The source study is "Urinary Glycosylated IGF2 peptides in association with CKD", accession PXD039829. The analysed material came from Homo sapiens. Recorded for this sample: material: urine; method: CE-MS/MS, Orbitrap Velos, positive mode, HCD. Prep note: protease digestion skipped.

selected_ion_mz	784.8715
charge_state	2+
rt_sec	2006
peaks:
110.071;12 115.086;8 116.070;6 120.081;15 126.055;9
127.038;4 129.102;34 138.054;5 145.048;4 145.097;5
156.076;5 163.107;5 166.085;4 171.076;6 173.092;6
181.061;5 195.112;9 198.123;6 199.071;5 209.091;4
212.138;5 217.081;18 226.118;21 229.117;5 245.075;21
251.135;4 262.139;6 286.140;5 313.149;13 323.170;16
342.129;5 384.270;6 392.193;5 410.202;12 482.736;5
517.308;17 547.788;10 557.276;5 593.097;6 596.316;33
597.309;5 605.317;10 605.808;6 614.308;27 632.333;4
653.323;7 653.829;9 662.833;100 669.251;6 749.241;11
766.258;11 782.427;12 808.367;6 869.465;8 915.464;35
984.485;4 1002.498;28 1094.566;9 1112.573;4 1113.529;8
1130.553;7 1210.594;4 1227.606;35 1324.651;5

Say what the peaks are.
| m/z | ion |
|---|---|
| 662.833 | y11^2 |
| 915.464 | y7 |
| 1227.606 | y10 |
| 1002.498 | y8 |
| 614.308 | y10^2 |
| 226.118 | internal PQ |
| 245.075 | b2 |
| 217.081 | a2 |
| 517.308 | y4 |
| 323.170 | internal PPQ |
| 313.149 | internal PQS |
| 410.202 | internal PPQS |
| 782.427 | internal PWDRVK |
| 653.829 | y11-18^2 |
| 195.112 | internal PP |
| 1113.529 | y9-17 |
| 1130.553 | y9 |
| 384.270 | internal RVK |
| 198.123 | internal PQ-28 |
| 262.139 | y2 |
| 1324.651 | y11 |
| 342.129 | b3 |
| 984.485 | y8-18 |
| 632.333 | y5 |

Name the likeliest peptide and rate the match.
{"DEPPQSPWDRVKD": "99%"}

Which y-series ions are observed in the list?
y2, y4, y5, y7, y8, y9, y10 and y11.

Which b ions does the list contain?
b2 and b3.

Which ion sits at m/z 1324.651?
Assignment for m/z 1324.651: y11, i.e. the last 11 residues (PPQSPWDRVKD), charge 1+.

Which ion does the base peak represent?
Assignment for m/z 662.833: y11^2, i.e. the last 11 residues (PPQSPWDRVKD), charge 2+.